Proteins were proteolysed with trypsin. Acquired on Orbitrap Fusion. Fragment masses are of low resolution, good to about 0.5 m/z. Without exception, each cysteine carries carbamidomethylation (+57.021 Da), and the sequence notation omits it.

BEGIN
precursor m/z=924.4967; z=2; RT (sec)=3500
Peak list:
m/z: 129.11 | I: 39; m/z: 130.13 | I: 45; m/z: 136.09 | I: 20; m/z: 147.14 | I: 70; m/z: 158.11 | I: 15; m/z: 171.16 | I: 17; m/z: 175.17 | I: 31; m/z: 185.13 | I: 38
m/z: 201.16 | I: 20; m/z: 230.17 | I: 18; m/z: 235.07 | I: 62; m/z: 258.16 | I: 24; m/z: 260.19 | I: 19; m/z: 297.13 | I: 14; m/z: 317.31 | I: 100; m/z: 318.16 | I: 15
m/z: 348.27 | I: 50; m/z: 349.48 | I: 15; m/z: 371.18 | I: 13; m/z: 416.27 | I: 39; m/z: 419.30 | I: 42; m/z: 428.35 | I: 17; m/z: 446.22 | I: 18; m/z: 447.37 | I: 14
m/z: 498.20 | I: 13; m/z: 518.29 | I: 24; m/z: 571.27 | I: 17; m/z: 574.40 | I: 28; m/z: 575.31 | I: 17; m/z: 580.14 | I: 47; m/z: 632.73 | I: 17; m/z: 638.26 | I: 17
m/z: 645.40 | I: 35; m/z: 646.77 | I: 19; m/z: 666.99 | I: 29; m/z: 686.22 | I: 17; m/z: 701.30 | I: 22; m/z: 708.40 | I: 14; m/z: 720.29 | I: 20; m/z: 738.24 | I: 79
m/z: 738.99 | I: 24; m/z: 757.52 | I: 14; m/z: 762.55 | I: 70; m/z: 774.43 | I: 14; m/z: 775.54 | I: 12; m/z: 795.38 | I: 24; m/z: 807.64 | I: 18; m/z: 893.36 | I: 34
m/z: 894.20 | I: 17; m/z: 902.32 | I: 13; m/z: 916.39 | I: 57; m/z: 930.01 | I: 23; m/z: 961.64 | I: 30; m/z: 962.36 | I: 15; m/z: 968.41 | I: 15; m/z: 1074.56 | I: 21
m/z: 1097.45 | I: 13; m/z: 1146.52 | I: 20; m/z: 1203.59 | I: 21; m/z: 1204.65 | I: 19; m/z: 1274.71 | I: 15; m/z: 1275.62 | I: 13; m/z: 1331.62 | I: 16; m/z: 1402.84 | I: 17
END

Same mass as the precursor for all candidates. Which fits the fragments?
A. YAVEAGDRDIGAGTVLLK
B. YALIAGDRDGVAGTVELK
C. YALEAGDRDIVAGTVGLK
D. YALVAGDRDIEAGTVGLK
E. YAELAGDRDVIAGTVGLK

Final answer: D, YALVAGDRDIEAGTVGLK. Matched b and y ions stand at 11 for A, 7 for B, 16 for C, 22 for D and 15 for E.

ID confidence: high
Annotation:
ion	m/z
y1	147.14
y2	260.19
y3	317.31
y4	416.27
y6	574.40
y7	645.40
y8	774.43
y11++	580.14
y14++	701.30
y16++	807.64
b2	235.07
b3	348.27
b5	518.29
b6	575.31
b9	961.64
b10	1074.56
b11	1203.59
b12	1274.71
b13	1331.62
y1-H2O	129.11
y1-NH3	130.13
a4	419.30
y8-NH3 or b15-H2O++	757.52
precursor-NH3++	916.39
b11 isotope	1204.65
b12 isotope	1275.62